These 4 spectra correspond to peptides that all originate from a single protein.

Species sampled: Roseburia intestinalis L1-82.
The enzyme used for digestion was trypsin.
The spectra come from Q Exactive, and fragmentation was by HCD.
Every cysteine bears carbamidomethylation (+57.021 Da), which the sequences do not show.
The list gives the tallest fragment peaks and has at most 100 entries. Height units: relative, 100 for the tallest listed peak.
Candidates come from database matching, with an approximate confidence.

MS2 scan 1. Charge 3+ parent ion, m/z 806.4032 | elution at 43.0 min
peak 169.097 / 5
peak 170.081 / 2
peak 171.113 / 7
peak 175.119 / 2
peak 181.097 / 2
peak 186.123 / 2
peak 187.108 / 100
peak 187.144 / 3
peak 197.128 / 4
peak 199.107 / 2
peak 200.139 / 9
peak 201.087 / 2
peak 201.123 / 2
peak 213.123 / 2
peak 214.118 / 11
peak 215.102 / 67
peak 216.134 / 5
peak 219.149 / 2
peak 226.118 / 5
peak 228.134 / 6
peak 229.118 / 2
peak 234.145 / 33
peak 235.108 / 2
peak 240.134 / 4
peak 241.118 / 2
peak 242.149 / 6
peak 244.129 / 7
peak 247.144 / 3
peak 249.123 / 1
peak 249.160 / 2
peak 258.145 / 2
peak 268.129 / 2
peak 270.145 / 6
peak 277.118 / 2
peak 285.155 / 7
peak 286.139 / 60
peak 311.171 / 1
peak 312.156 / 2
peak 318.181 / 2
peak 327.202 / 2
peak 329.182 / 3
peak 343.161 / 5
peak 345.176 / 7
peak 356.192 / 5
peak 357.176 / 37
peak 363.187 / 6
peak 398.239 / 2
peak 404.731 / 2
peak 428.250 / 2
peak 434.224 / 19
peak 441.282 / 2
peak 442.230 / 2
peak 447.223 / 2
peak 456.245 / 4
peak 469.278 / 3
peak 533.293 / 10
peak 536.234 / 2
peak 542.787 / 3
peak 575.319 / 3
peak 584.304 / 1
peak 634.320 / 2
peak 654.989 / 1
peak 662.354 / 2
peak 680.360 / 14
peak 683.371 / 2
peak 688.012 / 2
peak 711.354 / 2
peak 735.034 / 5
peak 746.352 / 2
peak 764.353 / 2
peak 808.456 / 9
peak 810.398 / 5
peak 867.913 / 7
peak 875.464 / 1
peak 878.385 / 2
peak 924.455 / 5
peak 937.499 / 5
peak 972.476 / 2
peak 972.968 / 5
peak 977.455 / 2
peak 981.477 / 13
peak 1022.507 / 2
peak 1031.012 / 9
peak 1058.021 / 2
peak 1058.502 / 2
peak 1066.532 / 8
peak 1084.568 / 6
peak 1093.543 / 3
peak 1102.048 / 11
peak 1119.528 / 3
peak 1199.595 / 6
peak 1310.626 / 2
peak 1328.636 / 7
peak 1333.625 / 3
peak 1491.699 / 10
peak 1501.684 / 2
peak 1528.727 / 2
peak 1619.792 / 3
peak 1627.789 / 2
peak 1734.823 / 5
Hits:
1. DVAAVNIDKYEDFEKFVAESK: 99%
Interpreted peaks: 234.145 is y2+; 363.187 is y3+; 434.224 is y4+; 533.293 is y5+; 680.360 is y6+; 808.456 is y7+; 404.731 is y7++; 937.499 is y8+; 1084.568 is y9+; 542.787 is y9++; 1199.595 is y10+; 1328.636 is y11+; 1491.699 is y12+; 746.352 is y12++; 1619.792 is y13+; 810.398 is y13++; 1734.823 is y14+; 867.913 is y14++; 924.455 is y15++; 981.477 is y16++; 1031.012 is y17++; 1066.532 is y18++; 711.354 is y18+++; 1102.048 is y19++; 735.034 is y19+++; 215.102 is b2+; 286.139 is b3+; 357.176 is b4+; 456.245 is b5+; 683.371 is b7+; 1333.625 is b12+; 216.134 is y2-H2O+; 345.176 is y3-H2O+; 662.354 is y6-H2O+; 1310.626 is y11-H2O+; 972.476 is y16-H2O++; 972.968 is y16-NH3++; 1022.507 is y17-NH3++; 1058.021 is y18-NH3++; 1093.543 is y19-NH3++; 268.129 is b3-H2O+; 187.108 is a2+; 258.145 is a3+; 329.182 is a4+; 428.250 is a5+; 171.113 is int. VA; 186.123 is int. VN-CO; 200.139 is int. NI-CO; 201.087 is int. AE; 201.123 is int. ID-CO; 214.118 is int. VN; 219.149 is int. FV-CO; 228.134 is int. NI; 229.118 is int. ID; 242.149 is int. VAA; 244.129 is int. DK; 247.144 is int. FV; 249.123 is int. FE-CO; 277.118 is int. FE; 285.155 is int. AVN; 318.181 is int. FVA; 327.202 is int. VNI; 343.161 is int. NID; 356.192 is int. AAVN; 398.239 is int. AVNI; 442.230 is int. VNID; 447.223 is int. FVAE; 536.234 is int. DKYE

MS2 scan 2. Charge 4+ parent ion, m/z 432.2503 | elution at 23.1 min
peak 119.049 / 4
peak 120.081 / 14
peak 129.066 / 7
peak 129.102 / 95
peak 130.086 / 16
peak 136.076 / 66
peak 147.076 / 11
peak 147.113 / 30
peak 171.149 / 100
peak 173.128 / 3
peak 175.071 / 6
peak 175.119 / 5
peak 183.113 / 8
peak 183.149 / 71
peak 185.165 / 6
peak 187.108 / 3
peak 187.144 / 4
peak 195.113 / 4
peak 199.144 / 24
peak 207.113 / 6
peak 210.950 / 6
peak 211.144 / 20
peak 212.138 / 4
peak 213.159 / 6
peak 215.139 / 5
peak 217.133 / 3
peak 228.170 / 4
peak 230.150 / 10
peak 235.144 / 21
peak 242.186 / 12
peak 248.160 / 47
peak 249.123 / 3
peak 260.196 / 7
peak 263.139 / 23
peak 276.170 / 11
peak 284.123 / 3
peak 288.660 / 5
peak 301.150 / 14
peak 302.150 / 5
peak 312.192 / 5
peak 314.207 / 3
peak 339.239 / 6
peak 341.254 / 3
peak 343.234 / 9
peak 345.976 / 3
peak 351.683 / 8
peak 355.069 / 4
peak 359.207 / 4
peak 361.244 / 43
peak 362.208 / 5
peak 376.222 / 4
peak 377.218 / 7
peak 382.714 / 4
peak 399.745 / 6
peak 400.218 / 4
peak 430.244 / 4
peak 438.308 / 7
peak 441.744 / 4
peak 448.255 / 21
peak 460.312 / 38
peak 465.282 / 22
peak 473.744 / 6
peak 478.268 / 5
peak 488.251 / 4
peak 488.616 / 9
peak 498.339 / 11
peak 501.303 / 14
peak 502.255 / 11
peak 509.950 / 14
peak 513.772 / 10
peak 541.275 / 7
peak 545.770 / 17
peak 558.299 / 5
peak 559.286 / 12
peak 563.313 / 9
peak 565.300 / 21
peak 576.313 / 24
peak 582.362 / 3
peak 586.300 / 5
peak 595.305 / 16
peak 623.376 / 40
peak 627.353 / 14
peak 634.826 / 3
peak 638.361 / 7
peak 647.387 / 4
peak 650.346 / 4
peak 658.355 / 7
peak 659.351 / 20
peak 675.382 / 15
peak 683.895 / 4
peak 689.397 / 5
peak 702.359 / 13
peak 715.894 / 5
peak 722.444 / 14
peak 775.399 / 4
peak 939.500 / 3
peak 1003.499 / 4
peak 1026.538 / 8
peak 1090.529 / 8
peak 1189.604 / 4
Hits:
1. VVPLKVSGPFHSAM(ox)LK: 99%
Interpreted peaks: 147.113 is y1+; 260.196 is y2+; 478.268 is y4+; 565.300 is y5+; 702.359 is y6+; 351.683 is y6++; 473.744 is y8++; 1003.499 is y9+; 502.255 is y9++; 1090.529 is y10+; 545.770 is y10++; 1189.604 is y11+; 595.305 is y11++; 659.351 is y12++; 715.894 is y13++; 509.950 is y14+++; 382.714 is y14++++; 199.144 is b2+; 129.102 is y1-H2O+; 130.086 is y1-NH3+; 242.186 is y2-H2O+; 343.234 is y3-CH4SO+; 501.303 is y5-CH4SO+; 638.361 is y6-CH4SO+; 441.744 is y8-CH4SO++; 939.500 is y9-CH4SO+; 1026.538 is y10-CH4SO+; 513.772 is y10-CH4SO++; 586.300 is y11-H2O++; 627.353 is y12-CH4SO++; 650.346 is y12-H2O++; 683.895 is y13-CH4SO++; 171.149 is a2+; 302.150 is int. GPF; 339.239 is int. PLK; 341.254 is int. LKV; 438.308 is int. VPLK; 582.362 is int. PLKVSG; 120.081 is F immonium

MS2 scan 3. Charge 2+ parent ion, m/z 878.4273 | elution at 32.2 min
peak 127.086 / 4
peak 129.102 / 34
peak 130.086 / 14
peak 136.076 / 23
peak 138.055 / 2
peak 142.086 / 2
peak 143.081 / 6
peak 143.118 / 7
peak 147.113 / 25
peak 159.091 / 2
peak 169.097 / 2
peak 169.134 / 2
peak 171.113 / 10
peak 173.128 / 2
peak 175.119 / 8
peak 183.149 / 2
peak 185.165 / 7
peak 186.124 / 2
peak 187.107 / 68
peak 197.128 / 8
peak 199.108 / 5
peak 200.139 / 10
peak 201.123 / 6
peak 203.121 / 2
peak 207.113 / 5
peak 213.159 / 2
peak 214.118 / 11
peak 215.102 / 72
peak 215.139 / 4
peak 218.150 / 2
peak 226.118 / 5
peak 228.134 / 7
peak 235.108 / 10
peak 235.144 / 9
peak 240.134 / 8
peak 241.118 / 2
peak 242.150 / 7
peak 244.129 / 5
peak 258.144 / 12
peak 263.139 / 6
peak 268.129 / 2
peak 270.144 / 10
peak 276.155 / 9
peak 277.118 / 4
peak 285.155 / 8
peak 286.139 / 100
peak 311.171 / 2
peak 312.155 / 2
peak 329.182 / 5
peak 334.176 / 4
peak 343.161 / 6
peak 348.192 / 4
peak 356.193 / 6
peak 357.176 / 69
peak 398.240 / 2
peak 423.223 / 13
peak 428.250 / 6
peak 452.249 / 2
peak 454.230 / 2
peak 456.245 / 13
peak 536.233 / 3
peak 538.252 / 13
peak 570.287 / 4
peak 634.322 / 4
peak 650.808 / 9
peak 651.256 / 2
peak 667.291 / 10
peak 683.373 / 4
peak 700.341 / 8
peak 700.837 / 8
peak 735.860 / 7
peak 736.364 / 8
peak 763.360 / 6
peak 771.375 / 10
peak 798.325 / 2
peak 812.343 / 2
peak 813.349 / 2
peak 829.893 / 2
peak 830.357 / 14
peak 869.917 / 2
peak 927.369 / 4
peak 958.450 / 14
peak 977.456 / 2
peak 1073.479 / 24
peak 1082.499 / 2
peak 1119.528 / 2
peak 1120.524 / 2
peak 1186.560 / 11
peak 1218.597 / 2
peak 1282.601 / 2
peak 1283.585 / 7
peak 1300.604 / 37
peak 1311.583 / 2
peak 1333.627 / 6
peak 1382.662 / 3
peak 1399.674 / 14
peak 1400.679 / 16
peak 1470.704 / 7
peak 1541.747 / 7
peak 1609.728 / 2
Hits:
1. DVAAVNIDKYEDFEK: 99%
Interpreted peaks: 147.113 is y1+; 276.155 is y2+; 423.223 is y3+; 538.252 is y4+; 667.291 is y5+; 830.357 is y6+; 958.450 is y7+; 1073.479 is y8+; 1186.560 is y9+; 1300.604 is y10+; 650.808 is y10++; 1399.674 is y11+; 700.341 is y11++; 1470.704 is y12+; 735.860 is y12++; 1541.747 is y13+; 771.375 is y13++; 215.102 is b2+; 286.139 is b3+; 357.176 is b4+; 456.245 is b5+; 570.287 is b6+; 683.373 is b7+; 1218.597 is b11+; 1333.627 is b12+; 1609.728 is b14+; 129.102 is y1-H2O+; 130.086 is y1-NH3+; 812.343 is y6-H2O+; 1282.601 is y10-H2O+; 1283.585 is y10-NH3+; 268.129 is b3-H2O+; 187.107 is a2+; 258.144 is a3+; 329.182 is a4+; 428.250 is a5+; 869.917 is parent-NH3++; 143.081 is int. AA; 143.118 is int. VA-CO; 171.113 is int. VA; 186.124 is int. VN-CO; 200.139 is int. NI-CO; 214.118 is int. VN; 228.134 is int. NI; 242.150 is int. VAA; 244.129 is int. DK; 277.118 is int. FE; 285.155 is int. AVN; 343.161 is int. NID; 356.193 is int. AAVN; 398.240 is int. AVNI; 536.233 is int. DKYE; 136.076 is Y immonium; 700.837 is y11++ M+1; 736.364 is y12++ M+1; 1400.679 is y11+ M+1

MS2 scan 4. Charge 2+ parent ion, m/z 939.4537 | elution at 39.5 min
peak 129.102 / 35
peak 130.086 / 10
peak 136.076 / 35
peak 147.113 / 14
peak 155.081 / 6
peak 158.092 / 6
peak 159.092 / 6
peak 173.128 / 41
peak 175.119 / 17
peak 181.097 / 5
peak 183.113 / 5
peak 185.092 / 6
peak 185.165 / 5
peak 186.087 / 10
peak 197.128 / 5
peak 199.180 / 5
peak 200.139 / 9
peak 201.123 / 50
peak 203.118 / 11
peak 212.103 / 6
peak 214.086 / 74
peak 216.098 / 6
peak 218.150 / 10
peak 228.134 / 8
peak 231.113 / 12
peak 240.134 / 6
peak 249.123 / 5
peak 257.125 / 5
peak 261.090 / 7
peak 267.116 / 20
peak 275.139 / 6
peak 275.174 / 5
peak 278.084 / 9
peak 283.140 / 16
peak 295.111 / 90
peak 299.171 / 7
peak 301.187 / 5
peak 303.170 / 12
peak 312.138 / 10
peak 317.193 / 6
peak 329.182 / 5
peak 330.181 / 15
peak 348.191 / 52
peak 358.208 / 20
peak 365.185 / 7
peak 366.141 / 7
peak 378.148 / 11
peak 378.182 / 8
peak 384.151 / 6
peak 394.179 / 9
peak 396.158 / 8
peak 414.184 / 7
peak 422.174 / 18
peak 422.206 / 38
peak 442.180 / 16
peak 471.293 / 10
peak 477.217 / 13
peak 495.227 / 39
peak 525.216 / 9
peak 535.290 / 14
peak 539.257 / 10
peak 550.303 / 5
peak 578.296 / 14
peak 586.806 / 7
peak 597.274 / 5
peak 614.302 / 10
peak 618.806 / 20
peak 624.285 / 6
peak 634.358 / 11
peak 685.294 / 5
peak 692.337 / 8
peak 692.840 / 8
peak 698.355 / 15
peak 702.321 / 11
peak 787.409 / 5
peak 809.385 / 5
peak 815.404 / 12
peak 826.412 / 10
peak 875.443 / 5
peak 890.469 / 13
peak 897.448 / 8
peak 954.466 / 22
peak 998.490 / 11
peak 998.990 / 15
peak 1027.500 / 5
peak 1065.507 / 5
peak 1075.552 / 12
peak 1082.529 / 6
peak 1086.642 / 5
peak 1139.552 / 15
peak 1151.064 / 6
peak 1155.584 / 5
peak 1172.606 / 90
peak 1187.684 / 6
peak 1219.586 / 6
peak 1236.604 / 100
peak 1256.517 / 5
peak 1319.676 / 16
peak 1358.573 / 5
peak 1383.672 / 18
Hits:
1. TVFM(ox)FPGQGAQYIGM(ox)AK: 99%
Interpreted peaks: 147.113 is y1+; 218.150 is y2+; 365.185 is y3+; 422.206 is y4+; 535.290 is y5+; 698.355 is y6+; 826.412 is y7+; 897.448 is y8+; 954.466 is y9+; 1082.529 is y10+; 1139.552 is y11+; 1236.604 is y12+; 618.806 is y12++; 1383.672 is y13+; 692.337 is y13++; 201.123 is b2+; 348.191 is b3+; 495.227 is b4+; 129.102 is y1-H2O+; 130.086 is y1-NH3+; 200.139 is y2-H2O+; 301.187 is y3-CH4SO+; 358.208 is y4-CH4SO+; 471.293 is y5-CH4SO+; 634.358 is y6-CH4SO+; 809.385 is y7-NH3+; 890.469 is y9-CH4SO+; 1065.507 is y10-NH3+; 1075.552 is y11-CH4SO+; 1172.606 is y12-CH4SO+; 1219.586 is y12-NH3+; 586.806 is y12-CH4SO++; 1319.676 is y13-CH4SO+; 183.113 is b2-H2O+; 330.181 is b3-H2O+; 477.217 is b4-H2O+; 578.296 is b5-CH4SO+; 624.285 is b5-H2O+; 173.128 is a2+; 155.081 is int. PG; 158.092 is int. GQ-CO; 186.087 is int. GQ; 257.125 is int. QGA; 267.116 is int. FM(ox)-CO; 283.140 is int. PGQ; 295.111 is int. FM(ox); 394.179 is int. VFM(ox); 442.180 is int. FM(ox)F; 539.257 is int. PGQGAQ; 136.076 is Y immonium; 692.840 is y13++ M+1

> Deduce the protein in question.
Malonyl CoA-acyl carrier protein transacylase (fabD, A0AAQ2U903).

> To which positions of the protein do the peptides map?
TVFMFPGQGAQYIGMAK (33-49), VVPLKVSGPFHSAMLK (215-230), DVAAVNIDKYEDFEK (315-329), DVAAVNIDKYEDFEKFVAESK (315-335).

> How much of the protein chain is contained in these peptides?
16%, that is 54 of 337 residues.